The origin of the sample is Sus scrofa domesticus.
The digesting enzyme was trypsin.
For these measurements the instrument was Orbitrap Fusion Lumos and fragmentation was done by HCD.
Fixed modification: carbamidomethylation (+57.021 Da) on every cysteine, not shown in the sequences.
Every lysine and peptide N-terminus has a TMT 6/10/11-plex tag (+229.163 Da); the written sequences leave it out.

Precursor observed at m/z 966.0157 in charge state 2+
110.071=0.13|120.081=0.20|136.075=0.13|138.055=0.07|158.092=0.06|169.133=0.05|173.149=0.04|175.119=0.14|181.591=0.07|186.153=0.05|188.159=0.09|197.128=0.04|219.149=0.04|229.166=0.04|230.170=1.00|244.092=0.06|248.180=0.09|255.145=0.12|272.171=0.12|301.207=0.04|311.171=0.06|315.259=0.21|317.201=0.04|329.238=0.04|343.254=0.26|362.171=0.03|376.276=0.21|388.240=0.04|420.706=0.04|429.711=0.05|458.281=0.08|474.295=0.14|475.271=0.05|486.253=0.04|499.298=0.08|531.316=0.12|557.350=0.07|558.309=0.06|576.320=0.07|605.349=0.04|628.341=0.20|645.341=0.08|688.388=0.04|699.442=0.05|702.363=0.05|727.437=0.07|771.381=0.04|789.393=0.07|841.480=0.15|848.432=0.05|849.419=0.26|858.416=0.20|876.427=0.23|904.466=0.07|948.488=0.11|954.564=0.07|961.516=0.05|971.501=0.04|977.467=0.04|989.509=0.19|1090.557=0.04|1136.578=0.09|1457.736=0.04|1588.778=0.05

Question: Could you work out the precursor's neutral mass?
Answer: The expression (m/z − 1.00728) × 2 evaluates to 1930.017 Da.

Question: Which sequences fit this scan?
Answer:
1. LMGPVNLFSDENIPR, probability 99%

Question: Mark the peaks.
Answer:
230.170,intact tag
343.254,b1
315.259,a1
628.341,y5
120.081,immonium F
841.480,b6
175.119,y1
474.295,b2
255.145,y2-NH3
531.316,b3
272.171,y2
499.298,y4
954.564,b7
727.437,b5
311.171,int PVN
158.092,y1-NH3
699.442,a5
1588.778,y14
977.467,y8
1457.736,y13
1090.557,y9